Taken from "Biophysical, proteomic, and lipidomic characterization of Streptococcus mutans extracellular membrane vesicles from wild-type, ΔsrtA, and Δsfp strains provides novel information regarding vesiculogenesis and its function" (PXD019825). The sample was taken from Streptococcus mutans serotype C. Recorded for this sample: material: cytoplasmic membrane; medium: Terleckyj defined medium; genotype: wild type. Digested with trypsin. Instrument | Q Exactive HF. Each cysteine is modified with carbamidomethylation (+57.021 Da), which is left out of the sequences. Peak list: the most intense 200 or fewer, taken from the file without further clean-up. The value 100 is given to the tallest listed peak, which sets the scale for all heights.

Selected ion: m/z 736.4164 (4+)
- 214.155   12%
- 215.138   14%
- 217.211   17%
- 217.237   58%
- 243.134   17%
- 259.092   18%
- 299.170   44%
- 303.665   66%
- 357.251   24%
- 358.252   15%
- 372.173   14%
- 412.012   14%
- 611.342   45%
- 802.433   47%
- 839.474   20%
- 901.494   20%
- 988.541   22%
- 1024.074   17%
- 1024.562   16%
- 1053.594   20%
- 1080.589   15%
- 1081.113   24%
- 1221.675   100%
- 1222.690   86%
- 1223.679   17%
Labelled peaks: 357.251 = y3+, 1053.594 = y10+, 1221.675 = y12+, 611.342 = y12++, 1024.074 = y19++, 299.170 = b4+, 901.494 = b17-NH3++, 214.155 = a3+, 215.138 = int(IE-CO), 243.134 = int(IE), 259.092 = int(EE), 372.173 = int(IEE)
Suggested sequence: AGIGIEEILEQIVEKVPAPKGDVEAPLK
Match probability: 0.60
Lower-ranked matches: none close